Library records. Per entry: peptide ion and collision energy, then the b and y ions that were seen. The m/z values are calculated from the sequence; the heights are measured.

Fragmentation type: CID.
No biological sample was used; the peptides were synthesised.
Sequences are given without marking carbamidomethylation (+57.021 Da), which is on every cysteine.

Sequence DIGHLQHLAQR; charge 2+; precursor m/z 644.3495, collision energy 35
-----
229.118 → 38 "b2"
286.140 → 86 "b3"
303.178 → 48 "y2"
374.215 → 180 "y3"
401.204 → 19 "b7^2+"
423.199 → 192 "b4"
433.254 → 8 "y7^2+"
457.746 → 3 "b8^2+"
487.299 → 153 "y4"
493.264 → 60 "b9^2+"
501.783 → 310 "y8^2+"
530.294 → 886 "y9^2+"
536.283 → 210 "b5"
557.294 → 98 "b10^2+"
586.836 → 1000 "y10^2+"
624.358 → 404 "y5"
664.341 → 134 "b6"
752.416 → 514 "y6"
801.400 → 97 "b7"
865.500 → 489 "y7"
914.484 → 146 "b8"
985.521 → 74 "b9"
1002.559 → 31 "y8"
1059.581 → 71 "y9"
1113.580 → 61 "b10"
-----

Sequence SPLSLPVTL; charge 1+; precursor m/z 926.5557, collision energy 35
-----
298.176 → 111 "b3"
332.218 → 28 "y3"
385.208 → 56 "b4"
429.271 → 1000 "y4"
498.292 → 467 "b5"
542.355 → 120 "y5"
595.345 → 46 "b6"
629.387 → 64 "y6"
694.413 → 303 "b7"
742.471 → 37 "y7"
795.461 → 277 "b8"
839.524 → 14 "y8"
-----

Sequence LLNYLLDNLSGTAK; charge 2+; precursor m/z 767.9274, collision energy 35
-----
218.150 → 16 "y2"
227.175 → 25 "b2"
319.198 → 48 "y3"
341.218 → 107 "b3"
376.219 → 245 "y4"
403.206 → 1 "y8^2+"
463.251 → 318 "y5"
504.282 → 268 "b4"
516.290 → 8 "y10^2+"
576.335 → 105 "y6"
597.822 → 15 "y11^2+"
617.366 → 362 "b5"
654.843 → 194 "y12^2+"
690.378 → 251 "y7"
711.385 → 34 "y13^2+"
730.450 → 274 "b6"
805.405 → 847 "y8"
845.477 → 129 "b7"
918.489 → 1000 "y9"
959.520 → 52 "b8"
1031.573 → 509 "y10"
1072.604 → 143 "b9"
1159.636 → 149 "b10"
1194.636 → 185 "y11"
1216.657 → 26 "b11"
1308.679 → 150 "y12"
1317.705 → 49 "b12"
1388.742 → 41 "b13"
1421.763 → 2 "y13"
-----

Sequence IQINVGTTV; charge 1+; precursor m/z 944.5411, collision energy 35
-----
320.182 → 8 "y3"
355.234 → 35 "b3"
377.203 → 6 "y4"
469.277 → 158 "b4"
476.271 → 111 "y5"
568.345 → 896 "b5"
590.314 → 383 "y6"
625.367 → 188 "b6"
703.398 → 389 "y7"
726.414 → 477 "b7"
827.462 → 1000 "b8"
831.457 → 29 "y8"
-----

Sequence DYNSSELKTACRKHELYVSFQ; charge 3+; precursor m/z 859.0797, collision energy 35
-----
279.098 → 28 "b2"
294.145 → 71 "y2"
381.177 → 42 "y3"
393.140 → 14 "b3"
469.217 → 5 "b8^2+"
480.173 → 49 "b4"
480.245 → 49 "y4"
519.741 → 1 "b9^2+"
555.259 → 2 "b10^2+"
567.205 → 5 "b5"
635.274 → 3 "b11^2+"
643.309 → 39 "y5"
696.247 → 17 "b6"
713.325 → 45 "b12^2+"
733.864 → 29 "y11^2+"
756.393 → 42 "y6"
769.383 → 23 "y12^2+"
777.372 → 266 "b13^2+"
809.331 → 38 "b7"
819.906 → 52 "y13^2+"
845.902 → 30 "b14^2+"
883.954 → 52 "y14^2+"
885.435 → 23 "y7"
910.423 → 119 "b15^2+"
937.426 → 7 "b8"
940.496 → 104 "y15^2+"
966.965 → 236 "b16^2+"
1005.017 → 95 "y16^2+"
1022.494 → 87 "y8"
1038.474 → 19 "b9"
1048.497 → 447 "b17^2+"
1048.533 → 447 "y17^2+"
1092.049 → 274 "y18^2+"
1098.031 → 970 "b18^2+"
1109.511 → 13 "b10"
1141.547 → 530 "b19^2+"
1149.071 → 399 "y19^2+"
1150.589 → 155 "y9"
1215.081 → 1000 "b20^2+"
1230.602 → 9 "y20^2+"
1269.542 → 3 "b11"
1306.690 → 3 "y10"
1425.643 → 4 "b12"
1466.721 → 1 "y11"
1537.758 → 1 "y12"
1553.738 → 5 "b13"
1638.806 → 1 "y13"
1690.797 → 1 "b14"
1819.839 → 1 "b15"
-----